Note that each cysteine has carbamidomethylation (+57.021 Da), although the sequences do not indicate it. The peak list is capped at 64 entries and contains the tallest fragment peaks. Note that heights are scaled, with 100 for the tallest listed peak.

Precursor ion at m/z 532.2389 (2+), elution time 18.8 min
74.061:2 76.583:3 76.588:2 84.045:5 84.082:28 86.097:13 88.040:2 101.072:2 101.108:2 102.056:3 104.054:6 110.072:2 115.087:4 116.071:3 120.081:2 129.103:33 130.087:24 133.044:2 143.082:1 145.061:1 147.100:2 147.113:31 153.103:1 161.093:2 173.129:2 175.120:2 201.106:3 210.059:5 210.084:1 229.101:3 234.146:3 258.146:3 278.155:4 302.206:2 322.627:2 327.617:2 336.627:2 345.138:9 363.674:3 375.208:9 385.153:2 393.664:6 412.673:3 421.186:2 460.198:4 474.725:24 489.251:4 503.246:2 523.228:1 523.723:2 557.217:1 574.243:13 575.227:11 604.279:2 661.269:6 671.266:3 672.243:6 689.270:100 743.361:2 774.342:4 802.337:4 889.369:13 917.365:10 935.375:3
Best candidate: DGMRDNPMK
Estimated confidence: high, 99%
Modifications: none | Chemical formula: C41H70N14O15S2 | Mass error: +4.3 ppm | Intensity explained: 76% | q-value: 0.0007 | Order taken from the database: G2-R4
Marked peaks: imm. K-NH3 (84.082); a1 (88.040); imm. K (101.108); imm. M (104.054); y1-H2O (129.103); y1-NH3 (130.087); a2 (145.061); y1 (147.113); internal PM-CO (201.106); internal PM (229.101); y2 (278.155); b6-NH3^2+ (336.627); b6^2+ (345.138); y3 (375.208); b7-NH3^2+ (385.153); b7^2+ (393.664); b4 (460.198); y8^2+ (474.725); y4 (489.251); precursor-NH3^2+ (523.723); b5-H2O (557.217); b5 (575.227); y5 (604.279); b6-H2O (671.266); b6-NH3 (672.243); b6 (689.270); a8 (889.369); b8 (917.365)

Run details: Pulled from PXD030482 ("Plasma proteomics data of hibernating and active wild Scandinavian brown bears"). The biological source of the sample is Ursus arctos arctos. Sample details: material: blood plasma (EDTA); extract: 50K MWCO filter permeate. enzyme=trypsin. Fragmentation by HCD; spectra measured on Q Exactive HF.